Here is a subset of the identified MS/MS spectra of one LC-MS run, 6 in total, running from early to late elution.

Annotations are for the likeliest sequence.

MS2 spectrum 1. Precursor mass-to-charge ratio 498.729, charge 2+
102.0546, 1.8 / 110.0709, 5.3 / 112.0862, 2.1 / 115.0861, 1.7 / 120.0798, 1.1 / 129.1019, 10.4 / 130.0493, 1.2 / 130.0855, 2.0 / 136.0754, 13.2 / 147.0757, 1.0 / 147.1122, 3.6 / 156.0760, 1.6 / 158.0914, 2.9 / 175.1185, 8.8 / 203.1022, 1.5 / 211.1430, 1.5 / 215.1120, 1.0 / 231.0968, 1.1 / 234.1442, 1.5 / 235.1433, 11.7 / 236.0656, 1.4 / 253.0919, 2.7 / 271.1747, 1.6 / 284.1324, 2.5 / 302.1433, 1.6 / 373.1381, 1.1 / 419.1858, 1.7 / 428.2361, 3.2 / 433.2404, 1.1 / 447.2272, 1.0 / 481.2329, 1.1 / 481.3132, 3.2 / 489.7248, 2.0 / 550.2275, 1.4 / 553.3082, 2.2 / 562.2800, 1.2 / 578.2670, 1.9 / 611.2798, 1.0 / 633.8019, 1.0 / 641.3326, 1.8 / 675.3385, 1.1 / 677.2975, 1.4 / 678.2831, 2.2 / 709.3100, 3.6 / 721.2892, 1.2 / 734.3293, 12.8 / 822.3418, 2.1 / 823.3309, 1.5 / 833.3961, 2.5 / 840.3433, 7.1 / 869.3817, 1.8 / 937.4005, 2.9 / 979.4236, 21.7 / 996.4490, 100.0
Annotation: {"175.12": "y1 +R", "447.23": "y4 +QSG", "578.27": "y5 +M", "709.31": "y6 +M", "840.34": "y7 +M", "419.19": "b3 +RMM", "550.23": "b4 +M", "678.28": "b5 +Q", "822.34": "b7 +SG", "158.09": "y1-NH3", "215.11": "y2-NH3", "302.14": "y3-NH3", "823.33": "y7-NH3", "489.72": "precursor-H2O^2", "996.45": "precursor", "112.09": "imm(R-NH3)"}
Proposed sequence: RMMMQSGR (prob. 0.90)
Bonds covered: 6 of 7

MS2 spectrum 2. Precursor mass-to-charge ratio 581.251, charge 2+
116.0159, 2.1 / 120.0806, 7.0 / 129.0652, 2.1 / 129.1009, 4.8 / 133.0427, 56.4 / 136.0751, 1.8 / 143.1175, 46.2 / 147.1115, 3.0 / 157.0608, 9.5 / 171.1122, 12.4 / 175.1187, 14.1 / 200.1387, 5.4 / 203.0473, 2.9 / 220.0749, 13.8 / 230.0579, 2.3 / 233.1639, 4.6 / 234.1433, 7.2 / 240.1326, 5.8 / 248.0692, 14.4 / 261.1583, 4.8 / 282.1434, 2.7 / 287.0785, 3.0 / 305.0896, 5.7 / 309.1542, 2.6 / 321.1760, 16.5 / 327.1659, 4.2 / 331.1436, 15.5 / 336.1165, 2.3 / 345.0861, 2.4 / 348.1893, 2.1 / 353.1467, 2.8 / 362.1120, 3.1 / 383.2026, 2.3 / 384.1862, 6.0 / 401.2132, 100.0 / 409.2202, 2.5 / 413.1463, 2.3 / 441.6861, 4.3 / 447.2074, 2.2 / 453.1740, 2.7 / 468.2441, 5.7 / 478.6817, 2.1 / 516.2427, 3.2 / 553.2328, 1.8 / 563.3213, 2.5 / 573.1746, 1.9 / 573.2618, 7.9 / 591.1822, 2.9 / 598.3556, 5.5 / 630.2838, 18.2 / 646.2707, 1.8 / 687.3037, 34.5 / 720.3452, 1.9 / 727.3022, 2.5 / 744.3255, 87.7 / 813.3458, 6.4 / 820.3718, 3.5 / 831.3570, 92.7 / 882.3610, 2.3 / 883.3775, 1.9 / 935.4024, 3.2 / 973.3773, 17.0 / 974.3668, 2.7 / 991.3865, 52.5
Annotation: {"175.12": "y1 +R", "401.21": "y3 +PE", "516.24": "y4 +D", "573.26": "y5 +G", "630.28": "y6 +G", "687.30": "y7 +G", "744.33": "y8 +G", "831.36": "y9 +S", "991.39": "y10 +C[Carbamidomethyl]", "171.11": "b2 +GI", "331.14": "b3 +C[Carbamidomethyl]", "383.20": "y3-H2O", "384.19": "y3-NH3", "727.30": "y8-NH3", "813.35": "y9-H2O", "973.38": "y10-H2O", "974.37": "y10-NH3", "143.12": "a2", "220.07": "C[Carbamidomethyl]S-CO internal", "230.06": "C[Carbamidomethyl]S-H2O internal", "248.07": "C[Carbamidomethyl]S internal", "287.08": "C[Carbamidomethyl]SG-H2O internal", "305.09": "C[Carbamidomethyl]SG internal", "362.11": "C[Carbamidomethyl]SGG internal", "133.04": "imm(C(cam))"}
Proposed sequence: GIC[Carbamidomethyl]SGGGGDPER (prob. 0.99)
Bonds covered: 9 of 11

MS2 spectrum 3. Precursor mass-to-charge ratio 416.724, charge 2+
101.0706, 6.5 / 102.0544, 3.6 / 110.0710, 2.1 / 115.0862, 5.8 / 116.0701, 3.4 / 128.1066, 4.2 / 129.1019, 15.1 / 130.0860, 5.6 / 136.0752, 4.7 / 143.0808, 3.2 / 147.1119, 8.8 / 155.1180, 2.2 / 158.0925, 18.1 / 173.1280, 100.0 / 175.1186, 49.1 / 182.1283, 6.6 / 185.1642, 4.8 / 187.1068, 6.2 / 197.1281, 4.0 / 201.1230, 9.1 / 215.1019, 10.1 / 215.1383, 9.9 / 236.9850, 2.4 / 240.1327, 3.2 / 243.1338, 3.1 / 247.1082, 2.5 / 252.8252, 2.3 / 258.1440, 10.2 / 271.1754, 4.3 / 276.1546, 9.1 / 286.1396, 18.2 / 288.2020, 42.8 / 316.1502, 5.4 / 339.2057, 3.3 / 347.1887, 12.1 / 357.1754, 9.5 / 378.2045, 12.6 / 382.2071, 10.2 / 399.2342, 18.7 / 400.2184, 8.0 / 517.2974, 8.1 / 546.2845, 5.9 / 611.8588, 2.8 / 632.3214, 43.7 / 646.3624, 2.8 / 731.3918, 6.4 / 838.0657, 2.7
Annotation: {"147.11": "y1 +K", "276.15": "y2 +E", "347.19": "y3 +A", "517.30": "y5 +VA", "632.32": "y6 +D", "731.39": "y7 +V", "201.12": "b2 +TV", "316.15": "b3 +D", "129.10": "y1-H2O", "130.09": "y1-NH3", "258.14": "y2-H2O", "400.22": "y4-H2O", "173.13": "a2", "115.09": "AA-CO internal", "143.08": "AA internal", "187.11": "VD-CO internal", "215.10": "VD internal", "286.14": "DVA internal", "357.18": "DVAA internal", "102.05": "imm(E)"}
Proposed sequence: TVDVAAEK (prob. 0.99)
Bonds covered: 6 of 7

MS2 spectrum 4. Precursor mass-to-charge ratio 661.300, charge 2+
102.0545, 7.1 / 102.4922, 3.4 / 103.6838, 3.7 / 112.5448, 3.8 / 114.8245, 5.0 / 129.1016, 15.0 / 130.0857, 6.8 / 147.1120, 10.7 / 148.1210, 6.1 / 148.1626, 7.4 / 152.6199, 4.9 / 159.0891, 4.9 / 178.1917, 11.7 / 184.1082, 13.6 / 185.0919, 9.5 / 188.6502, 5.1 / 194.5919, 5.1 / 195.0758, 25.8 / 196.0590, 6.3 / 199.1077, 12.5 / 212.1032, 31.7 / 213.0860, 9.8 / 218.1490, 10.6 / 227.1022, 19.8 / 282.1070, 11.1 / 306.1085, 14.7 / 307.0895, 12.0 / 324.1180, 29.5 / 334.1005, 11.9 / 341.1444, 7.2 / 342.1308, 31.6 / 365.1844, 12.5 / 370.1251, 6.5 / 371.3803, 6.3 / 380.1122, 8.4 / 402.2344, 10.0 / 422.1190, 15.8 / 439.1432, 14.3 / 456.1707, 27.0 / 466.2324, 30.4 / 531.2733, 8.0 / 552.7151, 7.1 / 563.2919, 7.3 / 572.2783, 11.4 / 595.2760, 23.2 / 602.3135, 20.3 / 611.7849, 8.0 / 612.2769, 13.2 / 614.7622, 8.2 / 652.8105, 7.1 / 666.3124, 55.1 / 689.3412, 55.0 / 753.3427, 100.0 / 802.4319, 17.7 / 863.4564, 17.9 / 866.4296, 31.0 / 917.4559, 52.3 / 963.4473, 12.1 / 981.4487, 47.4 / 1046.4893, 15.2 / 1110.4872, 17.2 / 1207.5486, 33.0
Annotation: {"147.11": "y1 +K", "218.15": "y2 +A", "365.18": "y3 +M[Oxidation]", "466.23": "y4 +T", "595.28": "y5 +E", "666.31": "y6 +A", "753.34": "y7 +S", "866.43": "y8 +L", "981.45": "y9 +D", "1110.49": "y10 +E", "1207.55": "y11 +P", "212.10": "b2 +NP", "341.14": "b3 +E", "456.17": "b4 +D", "129.10": "y1-H2O", "130.09": "y1-NH3", "402.23": "y4-CH4SO", "531.27": "y5-CH4SO", "602.31": "y6-CH4SO", "689.34": "y7-CH4SO", "802.43": "y8-CH4SO", "917.46": "y9-CH4SO", "963.45": "y9-H2O", "195.08": "b2-NH3", "324.12": "b3-NH3", "439.14": "b4-NH3", "184.11": "a2", "199.11": "PE-CO internal", "227.10": "PE internal", "342.13": "PED internal", "102.05": "imm(E)"}
Proposed sequence: NPEDLSAETM[Oxidation]AK (prob. 0.99)
Bonds covered: 11 of 11

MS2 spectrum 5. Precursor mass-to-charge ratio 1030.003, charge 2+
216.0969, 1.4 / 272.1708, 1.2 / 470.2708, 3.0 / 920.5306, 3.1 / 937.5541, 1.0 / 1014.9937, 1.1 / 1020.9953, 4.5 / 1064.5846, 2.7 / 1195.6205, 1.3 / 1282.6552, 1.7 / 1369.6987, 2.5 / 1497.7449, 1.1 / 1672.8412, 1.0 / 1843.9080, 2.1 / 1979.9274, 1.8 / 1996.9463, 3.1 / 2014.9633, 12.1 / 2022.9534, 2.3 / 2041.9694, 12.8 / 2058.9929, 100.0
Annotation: {"272.17": "y2 +PR", "470.27": "y4 +PT", "937.55": "y8", "1672.84": "y16", "1843.91": "y18 +GN", "216.10": "b2 +NT", "920.53": "y8-NH3", "1064.58": "y10-NH3", "1195.62": "y11-NH3", "1282.66": "y12-NH3", "1497.74": "y14-NH3", "1021.00": "precursor-H2O^2", "2058.99": "precursor"}
Proposed sequence: NTGNGTQSSMGSPLTRPTPR (prob. 0.90)
Bonds covered: 5 of 19

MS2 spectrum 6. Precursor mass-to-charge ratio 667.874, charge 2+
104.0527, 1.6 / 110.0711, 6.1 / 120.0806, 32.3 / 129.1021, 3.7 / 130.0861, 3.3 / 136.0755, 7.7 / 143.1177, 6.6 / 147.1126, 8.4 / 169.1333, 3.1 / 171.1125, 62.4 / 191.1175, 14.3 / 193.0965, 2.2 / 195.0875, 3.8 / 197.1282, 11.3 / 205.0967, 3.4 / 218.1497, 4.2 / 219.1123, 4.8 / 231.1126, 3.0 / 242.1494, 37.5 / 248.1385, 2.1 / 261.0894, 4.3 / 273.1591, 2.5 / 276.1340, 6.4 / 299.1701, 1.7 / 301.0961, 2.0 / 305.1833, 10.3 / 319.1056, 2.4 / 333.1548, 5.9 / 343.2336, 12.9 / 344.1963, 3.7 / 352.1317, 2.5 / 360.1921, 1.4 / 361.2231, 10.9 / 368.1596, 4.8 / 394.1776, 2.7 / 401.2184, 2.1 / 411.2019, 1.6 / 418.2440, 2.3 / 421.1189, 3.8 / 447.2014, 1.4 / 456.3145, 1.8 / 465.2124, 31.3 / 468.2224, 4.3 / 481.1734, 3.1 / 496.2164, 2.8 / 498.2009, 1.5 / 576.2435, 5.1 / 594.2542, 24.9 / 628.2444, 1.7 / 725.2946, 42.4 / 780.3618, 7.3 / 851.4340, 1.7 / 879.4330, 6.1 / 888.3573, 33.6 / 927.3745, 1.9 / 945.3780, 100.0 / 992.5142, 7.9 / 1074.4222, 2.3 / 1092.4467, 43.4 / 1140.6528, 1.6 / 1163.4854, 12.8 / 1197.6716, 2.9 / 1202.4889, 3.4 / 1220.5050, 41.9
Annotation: {"147.11": "y1 +K", "343.23": "y3 +PV", "456.31": "y4 +L", "1140.65": "y11", "1197.67": "y12 +G", "195.09": "b2 +HG", "465.21": "b5 +GNV", "780.36": "b8 +SLD", "879.43": "b9 +V", "992.51": "b10 +L", "129.10": "y1-H2O", "130.09": "y1-NH3", "851.43": "a9", "110.07": "imm(H)"}
Proposed sequence: HGGNVSLDVLPVK (prob. 0.90)
Bonds covered: 7 of 12

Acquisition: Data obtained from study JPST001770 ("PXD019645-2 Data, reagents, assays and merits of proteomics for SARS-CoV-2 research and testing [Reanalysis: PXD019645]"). Enzymatic digestion was performed using trypsin. Instrument: Orbitrap Fusion Lumos.